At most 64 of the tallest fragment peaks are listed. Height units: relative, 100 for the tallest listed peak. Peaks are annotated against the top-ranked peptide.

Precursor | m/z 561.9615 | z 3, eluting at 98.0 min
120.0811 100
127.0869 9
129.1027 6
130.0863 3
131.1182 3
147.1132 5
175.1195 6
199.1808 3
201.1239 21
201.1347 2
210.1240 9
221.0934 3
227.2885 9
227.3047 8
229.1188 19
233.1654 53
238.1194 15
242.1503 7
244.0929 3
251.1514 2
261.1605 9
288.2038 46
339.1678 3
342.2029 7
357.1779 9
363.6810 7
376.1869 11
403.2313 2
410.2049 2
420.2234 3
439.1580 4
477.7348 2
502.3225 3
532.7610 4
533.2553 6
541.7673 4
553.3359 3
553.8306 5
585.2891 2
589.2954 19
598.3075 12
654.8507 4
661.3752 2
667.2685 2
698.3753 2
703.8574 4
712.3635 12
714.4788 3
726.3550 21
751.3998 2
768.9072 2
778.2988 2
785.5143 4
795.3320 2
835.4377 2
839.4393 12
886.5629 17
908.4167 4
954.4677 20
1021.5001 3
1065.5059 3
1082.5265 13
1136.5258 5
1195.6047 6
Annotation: 175.1195 [y(1)], 288.2038 [y(2)], 403.2313 [y(3)], 589.2954 [y(5)], 726.3550 [y(6)], 363.6810 [y(6) 2+], 839.4393 [y(7)], 420.2234 [y(7) 2+], 954.4677 [y(8)], 477.7348 [y(8) 2+], 1082.5265 [y(9)], 541.7673 [y(9) 2+], 1195.6047 [y(10)], 598.3075 [y(10) 2+], 654.8507 [y(11) 2+], 712.3635 [y(12) 2+], 768.9072 [y(13) 2+], 261.1605 [b(2)], 376.1869 [b(3)], 1065.5059 [y(9)-NH3], 532.7610 [y(9)-H2O 2+], 533.2553 [y(9)-NH3 2+], 703.8574 [y(12)-NH3 2+], 233.1654 [a(2)], 201.1239 [internal LD-CO], 229.1188 [internal LD], 242.1503 [internal LQ], 244.0929 [internal QD], 251.1514 [internal LH], 342.2029 [internal LDI], 357.1779 [internal LQD], 439.1580 [internal HGED], 120.0811 [imm. F]
Interpretation: FLDILQDLHGEDLR
Match confidence: 99%
Modified residues: none
Formula: C75H118N20O24
Backbone bonds with an ion: 12 of 13
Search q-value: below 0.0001
Measured neutral mass: 1682.863 Da

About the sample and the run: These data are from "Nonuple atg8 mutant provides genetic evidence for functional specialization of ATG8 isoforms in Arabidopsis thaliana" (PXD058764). Source species: Arabidopsis thaliana. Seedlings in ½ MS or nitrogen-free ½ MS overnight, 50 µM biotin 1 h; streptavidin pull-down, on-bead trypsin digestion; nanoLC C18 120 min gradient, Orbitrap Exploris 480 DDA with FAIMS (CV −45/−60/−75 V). Sample details: strain: Col-0; material: seedlings, 7-day-old; extract: streptavidin pull-down of biotinylated proteins, on-bead trypsin digest. The digest was prepared with trypsin. Instrument = Orbitrap Exploris 480; fragmentation = HCD.